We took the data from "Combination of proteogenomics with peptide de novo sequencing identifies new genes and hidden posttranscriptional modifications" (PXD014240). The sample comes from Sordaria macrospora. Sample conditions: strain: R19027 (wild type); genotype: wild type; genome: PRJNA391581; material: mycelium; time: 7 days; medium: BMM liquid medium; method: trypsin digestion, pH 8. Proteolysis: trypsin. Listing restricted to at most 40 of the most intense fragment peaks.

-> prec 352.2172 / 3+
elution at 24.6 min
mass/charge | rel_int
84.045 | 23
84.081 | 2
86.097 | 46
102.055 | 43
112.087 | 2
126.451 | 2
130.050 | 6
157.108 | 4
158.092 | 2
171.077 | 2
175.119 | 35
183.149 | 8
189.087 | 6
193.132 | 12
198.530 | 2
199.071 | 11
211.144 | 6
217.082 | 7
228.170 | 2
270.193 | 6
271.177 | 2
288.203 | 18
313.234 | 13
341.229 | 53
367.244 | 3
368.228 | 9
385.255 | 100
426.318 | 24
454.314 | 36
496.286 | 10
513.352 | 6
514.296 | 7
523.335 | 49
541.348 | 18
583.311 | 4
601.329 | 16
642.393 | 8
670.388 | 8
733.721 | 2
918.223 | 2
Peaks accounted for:
y1 175.119
y2 288.203
y3 385.255
y3^2 193.132
y4 514.296
y5 601.329
b2 270.193
b3 341.229
b4 454.314
b5 541.348
b5^2 271.177
b6 670.388
y1-H2O 157.108
y1-NH3 158.092
y3-H2O 367.244
y3-NH3 368.228
y4-H2O 496.286
b5-H2O 523.335
a3 313.234
a4 426.318
a5 513.352
a6 642.393
internal PL-CO 183.149
internal SE-CO 189.087
internal SE-H2O 199.071
internal PL 211.144
internal SE 217.082
E-H2O immonium 84.045
L/I immonium 86.097
E immonium 102.055
R-NH3 immonium 112.087
Peptide call: RIALSEPLR (confidence 99%)
Modified residues: none
Calculated monoisotopic mass: 1053.6295 Da
Backbone bonds with an ion: 7 of 8
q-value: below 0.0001
Protein: Glucose-methanol-choline oxidoreductase N-terminal domain-containing protein (SMACR_00180, A0A8S9A8V0)
Residues: 512-520
Measured neutral mass: 1053.630 Da